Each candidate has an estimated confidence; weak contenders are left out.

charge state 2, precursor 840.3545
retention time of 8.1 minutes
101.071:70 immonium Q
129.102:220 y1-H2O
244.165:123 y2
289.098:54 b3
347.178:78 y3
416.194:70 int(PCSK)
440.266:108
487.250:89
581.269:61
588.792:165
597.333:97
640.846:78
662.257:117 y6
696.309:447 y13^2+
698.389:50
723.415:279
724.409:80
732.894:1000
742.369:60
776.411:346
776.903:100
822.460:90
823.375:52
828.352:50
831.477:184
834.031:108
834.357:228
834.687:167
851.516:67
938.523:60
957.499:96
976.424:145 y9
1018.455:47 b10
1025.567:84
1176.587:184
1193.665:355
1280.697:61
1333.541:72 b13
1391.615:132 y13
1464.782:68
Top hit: CGQPCSKGEKPCDCPK (prob. 0.90)
Mods: none
Molecular formula: C66H110N20O23S4
Matched intensity: 27%
Cleavages seen: 5 of 15
Measured neutral mass: 1678.694 Da
Order not fixed by the main ion series: C1-Q3, P4-K7, G8-K10, P11-D13, P15-K16
Probable second peptide in the scan: KSPSSPASSKPVSPPAR (2+, m/z 840.46): y4 at 440.266 | b5 at 487.250 | y7 at 723.415 | y8 at 851.516 | b10 at 957.499 | y12 at 1193.665 | y13 at 1280.697 | y15 at 1464.782

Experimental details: Taxon: Akkermansia muciniphila ATCC BAA-835. Conditions of this sample: strain: MucT (ATCC BAA-835); material: cells; medium: basal medium; treatment: vehicle control; time: 21 h. Protease used: trypsin. MS/MS on Orbitrap Exploris 480, fragmentation by HCD.